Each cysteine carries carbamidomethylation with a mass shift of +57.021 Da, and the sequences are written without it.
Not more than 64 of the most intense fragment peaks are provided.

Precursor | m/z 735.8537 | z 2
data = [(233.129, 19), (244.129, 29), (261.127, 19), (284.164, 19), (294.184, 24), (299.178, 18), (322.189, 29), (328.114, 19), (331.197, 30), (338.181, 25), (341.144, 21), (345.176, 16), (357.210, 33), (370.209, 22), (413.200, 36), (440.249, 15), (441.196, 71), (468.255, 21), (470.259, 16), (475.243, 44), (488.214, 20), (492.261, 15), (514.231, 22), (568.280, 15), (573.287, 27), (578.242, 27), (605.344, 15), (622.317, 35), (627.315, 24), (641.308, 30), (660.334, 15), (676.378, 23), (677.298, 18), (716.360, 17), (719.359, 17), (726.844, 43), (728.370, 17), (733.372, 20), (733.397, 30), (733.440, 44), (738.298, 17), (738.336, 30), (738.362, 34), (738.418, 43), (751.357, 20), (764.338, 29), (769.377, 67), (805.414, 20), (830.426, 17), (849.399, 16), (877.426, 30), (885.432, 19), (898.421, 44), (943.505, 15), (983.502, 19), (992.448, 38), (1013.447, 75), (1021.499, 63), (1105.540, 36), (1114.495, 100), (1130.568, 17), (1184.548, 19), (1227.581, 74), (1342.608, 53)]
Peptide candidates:
#1 KDITDEFFHYR (confidence 99%)
Modifications: none
Monoisotopic mass: 1469.6939 Da
Mass error: -0.7 ppm
Matched intensity: 38%
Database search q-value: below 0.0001
Source protein: L-galactono-1,4-lactone dehydrogenase, mitochondrial (GLDH, Q9SU56)
Peak annotations:
m/z 338.181: y2
m/z 475.243: y3
m/z 769.377: y5
m/z 898.421: y6
m/z 1013.447: y7
m/z 1114.495: y8
m/z 1227.581: y9
m/z 1342.608: y10
m/z 244.129: b2
m/z 357.210: b3
m/z 573.287: b5
m/z 849.399: b7
m/z 441.196: y6-NH3^2
m/z 440.249: b4-H2O
m/z 726.844: precursor-H2O^2
Probably mixed in: GEPYSEEAISVMR, 2+, precursor 734.34. Ions: y4 492.261, y5 605.344, y6 676.378, y9 1021.499

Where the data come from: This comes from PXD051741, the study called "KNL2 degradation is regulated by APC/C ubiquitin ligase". The analysed material came from Arabidopsis thaliana. The sample: extract: IgG bead affinity purification, in-gel tryptic digest. Digestion protease: trypsin. Mass spectrometer used: maXis.